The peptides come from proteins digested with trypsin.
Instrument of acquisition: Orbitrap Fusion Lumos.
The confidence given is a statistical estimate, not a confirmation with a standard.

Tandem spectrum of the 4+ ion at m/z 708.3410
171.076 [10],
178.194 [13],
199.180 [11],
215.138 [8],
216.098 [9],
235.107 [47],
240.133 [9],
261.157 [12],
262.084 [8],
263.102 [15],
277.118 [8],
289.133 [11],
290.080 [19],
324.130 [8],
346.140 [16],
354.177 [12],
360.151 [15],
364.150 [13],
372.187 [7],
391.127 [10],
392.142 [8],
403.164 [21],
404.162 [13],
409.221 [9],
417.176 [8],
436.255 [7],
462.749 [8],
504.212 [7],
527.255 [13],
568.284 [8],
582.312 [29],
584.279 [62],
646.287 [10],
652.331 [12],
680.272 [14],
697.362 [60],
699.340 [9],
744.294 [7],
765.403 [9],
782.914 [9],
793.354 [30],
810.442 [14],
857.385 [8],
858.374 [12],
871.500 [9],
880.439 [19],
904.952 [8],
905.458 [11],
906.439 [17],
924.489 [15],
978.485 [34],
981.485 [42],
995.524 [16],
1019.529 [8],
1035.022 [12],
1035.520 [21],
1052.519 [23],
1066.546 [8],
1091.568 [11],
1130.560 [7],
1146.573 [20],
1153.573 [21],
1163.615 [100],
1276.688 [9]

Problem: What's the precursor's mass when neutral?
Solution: Neutral mass = 4 × (m/z − 1.00728) = 2829.335 Da.

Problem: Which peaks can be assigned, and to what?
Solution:
261.157 y2
527.255 y4
584.279 y5
697.362 y6
810.442 y7
924.489 y8
462.749 y8++
995.524 y9
1163.615 y11
582.312 y11++
1276.688 y12
782.914 y14++
904.952 y16++
978.485 y17++
1035.022 y18++
1091.568 y19++
360.151 b4
372.187 y3-H2O
744.294 b7-H2O
857.385 b8-H2O
858.374 b8-NH3
216.098 internal NT
240.133 internal PAA
262.084 internal TC[Carbamidomethyl]
277.118 internal FE
289.133 internal C[Carbamidomethyl]K
290.080 internal C[Carbamidomethyl]E
324.130 internal GHE
354.177 internal PAAN
391.127 internal TC[Carbamidomethyl]E
392.142 internal FED
403.164 internal C[Carbamidomethyl]EL
404.162 internal DC[Carbamidomethyl]K
504.212 internal TC[Carbamidomethyl]EL
905.458 y16++ 13C
1035.520 y18++ 13C

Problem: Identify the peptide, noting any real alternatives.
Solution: GSNTC[Carbamidomethyl]ELIFEDC[Carbamidomethyl]KIPAANILGHENK (confident)